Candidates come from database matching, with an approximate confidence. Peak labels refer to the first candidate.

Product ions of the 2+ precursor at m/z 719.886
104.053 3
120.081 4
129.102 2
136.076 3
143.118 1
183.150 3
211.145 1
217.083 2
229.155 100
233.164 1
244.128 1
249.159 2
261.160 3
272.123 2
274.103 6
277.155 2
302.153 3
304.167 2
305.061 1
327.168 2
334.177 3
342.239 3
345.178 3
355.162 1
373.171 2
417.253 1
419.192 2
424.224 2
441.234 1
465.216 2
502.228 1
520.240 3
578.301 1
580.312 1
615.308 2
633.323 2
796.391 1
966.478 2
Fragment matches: 229.155 = y2+ +PL | 342.239 = y3+ +L | 217.083 = b2+ +TD | 274.103 = b3+ +G | 373.171 = b4+ +V | 520.240 = b5+ +F | 633.323 = b6+ +I | 796.391 = b7+ +Y | 966.478 = b9+ +IG | 211.145 = y2-H2O+ | 355.162 = b4-H2O+ | 502.228 = b5-H2O+ | 615.308 = b6-H2O+ | 345.178 = a4+ | 233.164 = internal FI-CO | 249.159 = internal IY-CO | 261.160 = internal FI | 272.123 = internal DGV | 277.155 = internal IY | 302.153 = internal IGM | 304.167 = internal GVF | 334.177 = internal YIG | 417.253 = internal GVFI | 419.192 = internal DGVF | 424.224 = internal FIY | 465.216 = internal YIGM | 104.053 = imm M | 120.081 = imm F | 136.076 = imm Y
ID: TDGVFIYIGMLPL
Match probability: 99%
Runners-up: none close
Elemental formula: C69H107N13O18S
Monoisotopic mass: 1437.7578 Da
Bonds covered: 9 of 12
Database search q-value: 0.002
Source protein: Thioredoxin reductase (trxB, P80880)
Residues: 232-244
Precursor neutral mass: 1437.757 Da
Peptide ends: one end was not made by the enzyme

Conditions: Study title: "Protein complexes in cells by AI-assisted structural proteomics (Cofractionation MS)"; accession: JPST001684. Sample species: Bacillus subtilis subsp. subtilis str. 168. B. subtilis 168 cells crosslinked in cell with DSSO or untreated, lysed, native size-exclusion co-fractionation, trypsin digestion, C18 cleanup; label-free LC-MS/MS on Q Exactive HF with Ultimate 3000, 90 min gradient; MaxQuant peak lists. Conditions of this sample: strain: 168. The protease used was trypsin.